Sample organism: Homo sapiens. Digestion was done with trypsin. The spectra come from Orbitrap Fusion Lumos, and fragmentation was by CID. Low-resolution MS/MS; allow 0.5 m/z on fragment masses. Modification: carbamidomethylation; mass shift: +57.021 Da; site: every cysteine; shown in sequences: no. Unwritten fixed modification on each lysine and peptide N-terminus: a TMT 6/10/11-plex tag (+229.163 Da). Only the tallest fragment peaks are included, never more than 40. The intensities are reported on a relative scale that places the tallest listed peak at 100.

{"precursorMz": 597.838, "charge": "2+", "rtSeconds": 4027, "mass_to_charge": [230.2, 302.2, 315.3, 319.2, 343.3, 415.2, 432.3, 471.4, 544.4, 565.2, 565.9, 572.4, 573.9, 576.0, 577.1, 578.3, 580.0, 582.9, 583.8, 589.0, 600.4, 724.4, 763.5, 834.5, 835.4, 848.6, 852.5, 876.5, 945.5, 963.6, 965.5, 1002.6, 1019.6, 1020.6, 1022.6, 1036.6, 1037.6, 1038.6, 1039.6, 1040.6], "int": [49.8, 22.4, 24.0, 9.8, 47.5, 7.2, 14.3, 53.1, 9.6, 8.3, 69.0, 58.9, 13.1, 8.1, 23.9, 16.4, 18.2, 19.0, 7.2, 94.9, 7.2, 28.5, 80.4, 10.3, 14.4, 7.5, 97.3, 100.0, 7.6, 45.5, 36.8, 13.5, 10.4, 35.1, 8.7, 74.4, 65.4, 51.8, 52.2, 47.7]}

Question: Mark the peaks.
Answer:
  302.2 y3-17
  315.3 a1
  319.2 y3
  343.3 b1
  415.2 y4-17
  432.3 y4
  471.4 b2
  572.4 a3
  578.3 y5-17
  589.0 precursor-18^2
  600.4 b3
  724.4 y6
  763.5 b4
  834.5 y7-18
  835.4 y7-17
  848.6 a5
  852.5 y7
  876.5 b5
  945.5 b6-18
  963.6 b6
  1002.6 b7-18
  1020.6 b7

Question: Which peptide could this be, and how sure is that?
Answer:
- LQEYLSGR | 99%

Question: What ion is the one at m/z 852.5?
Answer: m/z 852.5 represents y7, namely the last 7 residues (QEYLSGR), charge 1+.